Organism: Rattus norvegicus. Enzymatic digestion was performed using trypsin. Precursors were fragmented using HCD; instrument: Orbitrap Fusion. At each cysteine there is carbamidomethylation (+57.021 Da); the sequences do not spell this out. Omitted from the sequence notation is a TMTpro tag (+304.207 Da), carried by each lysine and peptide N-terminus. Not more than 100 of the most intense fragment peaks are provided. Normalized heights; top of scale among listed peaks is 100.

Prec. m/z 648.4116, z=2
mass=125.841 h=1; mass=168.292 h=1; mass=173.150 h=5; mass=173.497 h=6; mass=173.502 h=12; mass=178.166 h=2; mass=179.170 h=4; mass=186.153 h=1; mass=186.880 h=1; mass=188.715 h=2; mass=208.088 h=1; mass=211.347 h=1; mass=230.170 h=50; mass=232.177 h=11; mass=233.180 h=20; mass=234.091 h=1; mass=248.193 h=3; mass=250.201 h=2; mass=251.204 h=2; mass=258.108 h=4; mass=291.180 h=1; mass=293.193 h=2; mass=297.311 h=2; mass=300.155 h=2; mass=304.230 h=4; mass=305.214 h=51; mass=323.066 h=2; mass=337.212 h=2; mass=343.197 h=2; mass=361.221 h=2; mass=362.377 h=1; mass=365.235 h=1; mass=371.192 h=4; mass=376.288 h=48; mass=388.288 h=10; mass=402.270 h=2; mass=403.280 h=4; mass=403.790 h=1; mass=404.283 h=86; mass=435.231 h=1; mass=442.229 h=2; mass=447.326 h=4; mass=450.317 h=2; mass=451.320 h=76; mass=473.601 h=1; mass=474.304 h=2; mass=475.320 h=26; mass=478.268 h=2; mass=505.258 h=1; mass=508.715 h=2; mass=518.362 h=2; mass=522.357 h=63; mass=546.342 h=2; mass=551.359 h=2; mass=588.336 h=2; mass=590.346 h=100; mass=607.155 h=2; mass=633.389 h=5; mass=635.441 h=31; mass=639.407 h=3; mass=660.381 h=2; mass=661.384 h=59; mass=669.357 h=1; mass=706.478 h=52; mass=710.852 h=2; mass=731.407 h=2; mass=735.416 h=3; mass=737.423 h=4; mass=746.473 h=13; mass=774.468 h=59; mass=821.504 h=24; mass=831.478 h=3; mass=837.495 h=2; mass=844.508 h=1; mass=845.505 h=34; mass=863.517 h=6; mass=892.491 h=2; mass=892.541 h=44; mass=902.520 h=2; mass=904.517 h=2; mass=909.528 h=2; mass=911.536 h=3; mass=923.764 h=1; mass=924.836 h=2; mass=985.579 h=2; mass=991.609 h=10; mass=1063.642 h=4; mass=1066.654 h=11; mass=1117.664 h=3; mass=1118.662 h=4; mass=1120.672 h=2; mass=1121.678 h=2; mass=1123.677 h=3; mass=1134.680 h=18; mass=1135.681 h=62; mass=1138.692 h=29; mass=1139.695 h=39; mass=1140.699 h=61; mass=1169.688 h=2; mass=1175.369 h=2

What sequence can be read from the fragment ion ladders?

For precursor m/z 648.4116 and charge 2+: neutral mass 1294.809 Da.

y ladder, read from the C-terminal end, beginning with water plus a proton (19.018):
y1 451.320: +432.302 = K(+304.21)
y2 522.357: +71.037 = A
y3 635.441: +113.084 = L/I
y4 706.478: +71.037 = A
y5 821.504: +115.026 = D
y6 892.541: +71.037 = A
From the last y ion to the whole peptide (MH+): 403.27 = V with the terminal +304.21

b ladder from the N-terminus, baseline proton = 1.007:
b1 404.283: +403.276 = V with the terminal +304.21
b2 475.320: +71.037 = A
b3 590.346: +115.026 = D
b4 661.384: +71.038 = A
b5 774.468: +113.084 = L/I
b6 845.505: +71.037 = A
Step from the final b ion to the whole peptide (MH+ - H2O): 432.30 = K(+304.21)

The matching sequence is VADALAK, which has a calculated mass of 1294.811 Da. The ladders do not distinguish L from I.

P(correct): 99%
Peak assignments: y1 at 451.320, y2 at 522.357, y3 at 635.441, y4 at 706.478, y5 at 821.504, y6 at 892.541, b1 at 404.283, b2 at 475.320, b3 at 590.346, b4 at 661.384, b5 at 774.468, b6 at 845.505, a1 at 376.288, a2 at 447.326, a4 at 633.389, a5 at 746.473, parent-H2O++ at 639.407, internal ADA at 258.108, internal DAL at 300.155, internal ADAL at 371.192, intact tag at 305.214